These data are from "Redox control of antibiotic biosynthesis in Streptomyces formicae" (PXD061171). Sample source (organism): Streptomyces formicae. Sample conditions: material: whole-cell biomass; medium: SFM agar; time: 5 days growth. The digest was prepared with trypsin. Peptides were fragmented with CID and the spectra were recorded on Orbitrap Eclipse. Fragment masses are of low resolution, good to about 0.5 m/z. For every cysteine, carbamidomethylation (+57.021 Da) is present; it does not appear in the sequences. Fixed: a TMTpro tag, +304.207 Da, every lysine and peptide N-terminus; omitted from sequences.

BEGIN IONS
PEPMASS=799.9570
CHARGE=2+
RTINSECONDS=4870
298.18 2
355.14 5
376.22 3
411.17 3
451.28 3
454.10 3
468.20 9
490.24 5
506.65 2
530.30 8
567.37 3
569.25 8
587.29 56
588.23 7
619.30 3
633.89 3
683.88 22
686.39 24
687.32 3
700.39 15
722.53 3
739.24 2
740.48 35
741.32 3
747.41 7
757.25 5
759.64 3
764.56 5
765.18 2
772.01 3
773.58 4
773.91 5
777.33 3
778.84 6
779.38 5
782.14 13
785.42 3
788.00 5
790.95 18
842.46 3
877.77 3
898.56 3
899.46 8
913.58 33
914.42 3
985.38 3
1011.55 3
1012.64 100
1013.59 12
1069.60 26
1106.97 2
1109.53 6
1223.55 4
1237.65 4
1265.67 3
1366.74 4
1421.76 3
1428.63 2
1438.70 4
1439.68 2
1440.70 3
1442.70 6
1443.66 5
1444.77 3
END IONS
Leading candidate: ANPIGGVVGPAELT
Confidence: 99%
Alternatives: none
Mods: only the fixed ones; Monoisotopic mass: 1597.9000 Da; Bonds covered: 10 of 13; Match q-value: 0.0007; Protein match: Putative secreted tripeptidylaminopeptidase (KY5_0355c, A0A291Q1H4); Position in protein: 315-328; Termini: one end was not made by the enzyme; Order not fixed by the main ion series: V8-G9, P10-A11, L13-T14
Peak annotations: 376.22 -> b1, 490.24 -> b2, 530.30 -> y5, 569.25 -> y6-H2O or b3-H2O, 587.29 -> y6 or b3, 686.39 -> y7, 687.32 -> y7 iso1, 700.39 -> b4, 740.48 -> b5-NH3, 741.32 -> b5-NH3 iso1, 785.42 -> y8, 790.95 -> p-H2O^2, 842.46 -> y9, 899.46 -> y10, 913.58 -> b7, 914.42 -> b7 iso1, 1012.64 -> y11, 1013.59 -> y11 iso1, 1069.60 -> b9, 1109.53 -> y12, 1223.55 -> y13, 1237.65 -> b11, 1366.74 -> b12